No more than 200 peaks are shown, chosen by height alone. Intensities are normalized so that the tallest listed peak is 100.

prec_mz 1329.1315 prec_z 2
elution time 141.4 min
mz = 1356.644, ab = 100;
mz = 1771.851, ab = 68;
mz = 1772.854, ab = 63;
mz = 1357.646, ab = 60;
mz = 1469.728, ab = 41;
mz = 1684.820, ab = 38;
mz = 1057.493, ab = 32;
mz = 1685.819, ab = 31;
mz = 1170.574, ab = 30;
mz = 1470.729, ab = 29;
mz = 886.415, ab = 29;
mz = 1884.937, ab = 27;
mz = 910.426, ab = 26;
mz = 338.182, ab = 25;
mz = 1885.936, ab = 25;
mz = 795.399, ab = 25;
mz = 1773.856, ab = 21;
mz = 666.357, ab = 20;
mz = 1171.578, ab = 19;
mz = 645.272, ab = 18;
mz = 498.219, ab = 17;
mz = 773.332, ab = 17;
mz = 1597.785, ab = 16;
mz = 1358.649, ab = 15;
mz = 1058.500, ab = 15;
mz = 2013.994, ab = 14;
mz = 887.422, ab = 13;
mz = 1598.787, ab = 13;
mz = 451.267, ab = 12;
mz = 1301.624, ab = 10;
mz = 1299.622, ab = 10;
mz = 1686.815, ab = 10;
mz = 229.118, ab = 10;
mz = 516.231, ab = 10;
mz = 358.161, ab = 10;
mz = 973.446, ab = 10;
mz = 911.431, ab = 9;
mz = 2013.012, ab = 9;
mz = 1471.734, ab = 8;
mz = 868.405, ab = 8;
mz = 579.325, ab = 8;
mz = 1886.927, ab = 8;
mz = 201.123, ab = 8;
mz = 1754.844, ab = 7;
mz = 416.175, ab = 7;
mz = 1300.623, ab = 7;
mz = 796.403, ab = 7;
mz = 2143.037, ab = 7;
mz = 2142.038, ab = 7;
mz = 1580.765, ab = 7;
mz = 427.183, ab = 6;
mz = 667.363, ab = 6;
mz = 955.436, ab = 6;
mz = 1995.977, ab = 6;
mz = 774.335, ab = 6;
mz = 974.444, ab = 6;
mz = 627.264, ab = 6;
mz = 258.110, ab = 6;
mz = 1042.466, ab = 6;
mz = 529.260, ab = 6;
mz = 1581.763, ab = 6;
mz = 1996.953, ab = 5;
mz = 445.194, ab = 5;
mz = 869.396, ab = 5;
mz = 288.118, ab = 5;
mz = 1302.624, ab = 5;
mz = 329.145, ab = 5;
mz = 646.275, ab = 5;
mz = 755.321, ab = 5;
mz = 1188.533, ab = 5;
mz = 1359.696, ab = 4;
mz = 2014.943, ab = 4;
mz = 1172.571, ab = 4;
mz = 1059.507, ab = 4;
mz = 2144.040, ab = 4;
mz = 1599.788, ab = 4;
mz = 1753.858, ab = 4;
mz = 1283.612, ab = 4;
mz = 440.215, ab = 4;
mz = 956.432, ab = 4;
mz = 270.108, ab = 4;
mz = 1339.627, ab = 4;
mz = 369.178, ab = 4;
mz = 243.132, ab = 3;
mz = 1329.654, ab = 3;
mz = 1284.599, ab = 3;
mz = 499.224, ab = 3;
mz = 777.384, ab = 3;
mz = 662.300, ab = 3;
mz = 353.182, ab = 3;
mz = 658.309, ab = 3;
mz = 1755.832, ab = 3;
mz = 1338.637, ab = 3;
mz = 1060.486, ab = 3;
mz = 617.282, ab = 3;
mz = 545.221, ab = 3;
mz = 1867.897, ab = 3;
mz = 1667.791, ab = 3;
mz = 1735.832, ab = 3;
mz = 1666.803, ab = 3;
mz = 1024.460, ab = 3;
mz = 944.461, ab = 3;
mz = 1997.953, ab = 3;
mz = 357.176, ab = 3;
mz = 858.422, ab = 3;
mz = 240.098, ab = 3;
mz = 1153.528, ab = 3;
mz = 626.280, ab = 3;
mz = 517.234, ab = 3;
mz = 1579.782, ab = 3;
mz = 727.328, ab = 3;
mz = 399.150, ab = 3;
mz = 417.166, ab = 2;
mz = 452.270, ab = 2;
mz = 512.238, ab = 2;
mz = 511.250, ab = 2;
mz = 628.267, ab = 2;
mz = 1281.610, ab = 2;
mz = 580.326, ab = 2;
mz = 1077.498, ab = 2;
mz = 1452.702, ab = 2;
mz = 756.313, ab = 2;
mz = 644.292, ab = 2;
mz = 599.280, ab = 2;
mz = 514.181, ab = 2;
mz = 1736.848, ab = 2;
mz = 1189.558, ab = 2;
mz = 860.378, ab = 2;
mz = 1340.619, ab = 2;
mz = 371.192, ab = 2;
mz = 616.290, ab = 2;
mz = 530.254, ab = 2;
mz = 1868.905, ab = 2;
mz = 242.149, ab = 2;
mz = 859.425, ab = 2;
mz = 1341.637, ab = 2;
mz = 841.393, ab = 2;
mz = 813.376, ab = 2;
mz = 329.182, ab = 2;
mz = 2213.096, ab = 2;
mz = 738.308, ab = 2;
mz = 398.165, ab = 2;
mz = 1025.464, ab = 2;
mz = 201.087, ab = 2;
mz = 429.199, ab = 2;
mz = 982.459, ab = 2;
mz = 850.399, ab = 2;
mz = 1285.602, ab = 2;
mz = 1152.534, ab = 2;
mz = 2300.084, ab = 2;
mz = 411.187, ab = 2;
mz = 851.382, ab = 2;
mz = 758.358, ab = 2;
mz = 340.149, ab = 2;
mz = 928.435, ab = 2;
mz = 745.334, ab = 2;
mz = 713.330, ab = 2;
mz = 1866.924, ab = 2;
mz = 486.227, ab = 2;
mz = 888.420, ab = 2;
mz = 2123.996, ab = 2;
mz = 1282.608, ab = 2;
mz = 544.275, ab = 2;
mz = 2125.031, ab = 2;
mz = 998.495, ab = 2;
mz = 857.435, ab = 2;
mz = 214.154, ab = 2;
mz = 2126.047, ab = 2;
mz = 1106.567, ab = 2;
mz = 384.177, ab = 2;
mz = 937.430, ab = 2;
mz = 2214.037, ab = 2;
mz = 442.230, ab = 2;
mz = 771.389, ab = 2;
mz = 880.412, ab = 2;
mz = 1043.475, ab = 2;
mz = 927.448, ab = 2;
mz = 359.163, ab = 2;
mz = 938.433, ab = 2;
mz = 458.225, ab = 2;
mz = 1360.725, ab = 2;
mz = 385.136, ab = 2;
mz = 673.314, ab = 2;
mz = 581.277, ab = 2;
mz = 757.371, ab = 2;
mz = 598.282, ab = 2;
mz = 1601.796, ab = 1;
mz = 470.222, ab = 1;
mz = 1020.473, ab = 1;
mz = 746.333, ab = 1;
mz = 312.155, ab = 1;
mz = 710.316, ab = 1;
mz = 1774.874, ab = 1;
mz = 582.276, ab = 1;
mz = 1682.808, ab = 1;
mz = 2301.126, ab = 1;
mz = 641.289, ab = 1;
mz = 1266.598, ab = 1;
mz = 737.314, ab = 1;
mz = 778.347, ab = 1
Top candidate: DLESAEQLSSQIGELFDESQIYR
How sure: 99%
Modified residues: none; Error: -0.7 ppm; Intensity explained: 85%; Bond coverage: 20 of 22; Observed mass: 2656.248 Da; Residues whose order the peaks leave open: D1-L2, Y22-R23
What each peak is:
201.087  internal-AE
201.123  a2+
214.154  internal-QL-CO
229.118  b2+
240.098  internal-EQ-H2O
242.149  internal-QL
243.132  internal-LE
258.110  internal-EQ
270.108  internal-ESA-H2O
288.118  internal-ESA
329.145  internal-AEQ
329.182  internal-QLS
338.182  y2+
340.149  b3-H2O+
353.182  internal-EQL-H2O
358.161  b3+
359.163  b3+ M+1
371.192  internal-EQL
416.175  internal-SAEQ
427.183  b4-H2O+
442.230  internal-AEQL
445.194  b4+
451.267  y3+
452.270  y3+ M+1
458.225  internal-EQLS
498.219  b5-H2O+
499.224  b5-H2O+ M+1
516.231  b5+
517.234  b5+ M+1
579.325  y4+
580.326  y4+ M+1
617.282  a6+
627.264  b6-H2O+
628.267  b6-H2O+ M+1
645.272  b6+
646.275  b6+ M+1
666.357  y5+
667.363  y5+ M+1
745.334  a7+
746.333  a7+ M+1
755.321  b7-H2O+
773.332  b7+
774.335  b7+ M+1
777.384  y6-H2O+
795.399  y6+
796.403  y6+ M+1
858.422  a8+
859.425  a8+ M+1
868.405  b8-H2O+
869.396  b8-NH3+
886.415  b8+
887.422  b8+ M+1
888.420  b8+ M+2
910.426  y7+
911.431  y7+ M+1
955.436  b9-H2O+
956.432  b9-H2O+ M+1
973.446  b9+
974.444  b9+ M+1
998.495  y17-NH3++
1042.466  b10-H2O+
1043.475  b10-H2O+ M+1
1057.493  y8+
1058.500  y8+ M+1
1059.507  y8+ M+2
1060.486  b10+
1170.574  y9+
1171.578  y9+ M+1
1172.571  y9+ M+2
1188.533  b11+
1281.610  y10-H2O+
1282.608  y10-H2O+ M+1
1283.612  b12-H2O+
1284.599  b12-NH3+
1285.602  b12-NH3+ M+1
1299.622  y10+
1300.623  y10+ M+1
1301.624  b12+
1302.624  b12+ M+1
1338.637  y11-H2O+
1339.627  y11-NH3+
1340.619  y11-NH3+ M+1
1356.644  y11+
1357.646  y11+ M+1
1358.649  y11+ M+2
1452.702  y12-NH3+
1469.728  y12+
1470.729  y12+ M+1
1471.734  y12+ M+2
1579.782  y13-H2O+
1580.765  y13-NH3+
1581.763  y13-NH3+ M+1
1597.785  y13+
1598.787  y13+ M+1
1599.788  y13+ M+2
1666.803  y14-H2O+
1684.820  y14+
1685.819  y14+ M+1
1686.815  y14+ M+2
1771.851  y15+
1772.854  y15+ M+1
1773.856  y15+ M+2
1774.874  y15+ M+3
1866.924  y16-H2O+
1867.897  y16-NH3+
1868.905  y16-NH3+ M+1
1884.937  y16+
1885.936  y16+ M+1
1886.927  y16+ M+2
1995.977  y17-NH3+
2142.038  y18+
2143.037  y18+ M+1
2144.040  y18+ M+2

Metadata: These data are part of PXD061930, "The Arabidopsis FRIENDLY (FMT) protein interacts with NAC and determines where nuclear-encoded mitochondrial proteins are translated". Sample from Arabidopsis thaliana. Recorded for this sample: material: seedlings; time: 8 days growth, 6 h biotin labelling; medium: liquid medium; extract: streptavidin-purified biotinylated proteins, on-bead trypsin digest. Digest: trypsin. Acquired on Q Exactive Plus.